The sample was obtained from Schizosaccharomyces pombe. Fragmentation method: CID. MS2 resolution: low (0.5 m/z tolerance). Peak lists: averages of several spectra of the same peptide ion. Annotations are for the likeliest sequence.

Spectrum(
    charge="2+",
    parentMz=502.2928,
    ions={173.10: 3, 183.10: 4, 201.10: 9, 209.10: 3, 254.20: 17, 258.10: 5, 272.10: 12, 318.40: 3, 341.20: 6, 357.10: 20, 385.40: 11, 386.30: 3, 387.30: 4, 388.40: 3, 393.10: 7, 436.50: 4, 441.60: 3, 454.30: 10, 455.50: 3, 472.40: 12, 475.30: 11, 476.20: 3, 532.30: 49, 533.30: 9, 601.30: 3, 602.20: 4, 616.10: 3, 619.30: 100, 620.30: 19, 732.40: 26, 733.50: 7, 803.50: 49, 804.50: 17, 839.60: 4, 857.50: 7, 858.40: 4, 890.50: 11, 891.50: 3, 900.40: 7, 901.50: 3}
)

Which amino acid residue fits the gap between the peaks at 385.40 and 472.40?
The step is 87.00; serine (S) has residue mass 87.03 and matches it.

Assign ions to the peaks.
y4+: 475.30
y5+ +G: 532.30
y6+ +S: 619.30
y7+ +L: 732.40
y8+ +A: 803.50
y9+ +S: 890.50
b2+ +LS: 201.10
b3+ +A: 272.10
b4+ +L: 385.40
b5+ +S: 472.40
b9+: 857.50
y6-H2O+: 601.30
b2-H2O+: 183.10
b3-H2O+: 254.20
b5-H2O+: 454.30
b9-H2O+: 839.60
a2+: 173.10
b4+ 13C: 386.30
y4+ 13C: 476.20
y5+ 13C: 533.30
y6+ 13C: 620.30
y7+ 13C: 733.50
y8+ 13C: 804.50
b9+ 13C: 858.40
y9+ 13C: 891.50

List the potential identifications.
LSALSGSIQK [confident, 99%]

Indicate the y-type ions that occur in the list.
y4, y5, y6, y7, y8 and y9.